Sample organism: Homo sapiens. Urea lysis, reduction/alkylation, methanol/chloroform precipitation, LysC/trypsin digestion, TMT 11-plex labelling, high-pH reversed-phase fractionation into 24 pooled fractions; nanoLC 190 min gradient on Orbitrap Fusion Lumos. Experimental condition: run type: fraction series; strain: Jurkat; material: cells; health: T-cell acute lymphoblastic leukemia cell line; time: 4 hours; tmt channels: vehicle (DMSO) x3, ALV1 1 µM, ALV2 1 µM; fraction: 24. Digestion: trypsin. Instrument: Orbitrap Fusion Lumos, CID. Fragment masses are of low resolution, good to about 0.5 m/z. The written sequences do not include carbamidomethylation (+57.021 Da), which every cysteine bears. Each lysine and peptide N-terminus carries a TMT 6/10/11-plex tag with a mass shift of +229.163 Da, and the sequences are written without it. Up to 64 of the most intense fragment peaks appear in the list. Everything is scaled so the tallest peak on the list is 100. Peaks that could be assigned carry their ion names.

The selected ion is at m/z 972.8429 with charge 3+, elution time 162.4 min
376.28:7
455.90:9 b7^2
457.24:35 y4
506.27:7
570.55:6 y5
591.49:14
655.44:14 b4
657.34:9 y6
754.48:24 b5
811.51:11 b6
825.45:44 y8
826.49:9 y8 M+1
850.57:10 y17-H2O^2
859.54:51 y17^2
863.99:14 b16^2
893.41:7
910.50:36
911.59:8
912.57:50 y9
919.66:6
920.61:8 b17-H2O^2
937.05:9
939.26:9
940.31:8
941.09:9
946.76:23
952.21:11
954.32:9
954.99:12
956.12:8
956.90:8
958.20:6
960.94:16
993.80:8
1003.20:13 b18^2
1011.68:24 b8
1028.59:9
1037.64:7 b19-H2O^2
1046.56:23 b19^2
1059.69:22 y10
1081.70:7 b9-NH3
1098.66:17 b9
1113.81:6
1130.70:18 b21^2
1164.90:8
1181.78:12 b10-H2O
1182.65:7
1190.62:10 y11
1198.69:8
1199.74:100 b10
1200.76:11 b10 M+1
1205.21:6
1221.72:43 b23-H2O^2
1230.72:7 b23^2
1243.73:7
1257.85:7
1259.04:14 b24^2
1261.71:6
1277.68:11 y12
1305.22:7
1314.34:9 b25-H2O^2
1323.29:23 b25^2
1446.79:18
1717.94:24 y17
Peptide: QSPLVGVTSTPGTGQSMFSPASIGQPR [almost certain, 99%]
PTMs: only the fixed ones
Backbone bonds with an ion: 17 of 26
Protein: Nucleoporin NUP35 (NUP35, Q8NFH5)
Neutral mass: 2915.507 Da